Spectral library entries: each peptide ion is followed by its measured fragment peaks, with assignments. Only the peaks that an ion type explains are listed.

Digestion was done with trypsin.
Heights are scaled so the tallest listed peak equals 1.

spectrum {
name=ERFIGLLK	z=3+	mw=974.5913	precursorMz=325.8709
mz | relative abundance | annotation
---: | ---: | ---:
84.045 | 0.018 | imm E-H2O
84.081 | 0.114 | imm K-NH3
86.097 | 1.000 | imm L/I
120.081 | 0.316 | imm F
129.102 | 0.160 | y(1)-H2O+
130.087 | 0.169 | y(1)-NH3+
143.118 | 0.114 | int IG-CO
147.113 | 0.251 | y(1)+
171.112 | 0.019 | int IG
260.197 | 0.222 | y(2)+
268.140 | 0.121 | b(2)-H2O+
269.122 | 0.089 | b(2)-NH3+
286.151 | 0.193 | b(2)+
373.282 | 0.059 | y(3)+
405.225 | 0.092 | a(3)+
415.209 | 0.106 | b(3)-H2O+
430.302 | 0.262 | y(4)+
433.221 | 0.197 | b(3)+
585.316 | 0.052 | b(5)-H2O+
603.324 | 0.025 | b(5)+
}
Certainty: very high, 99%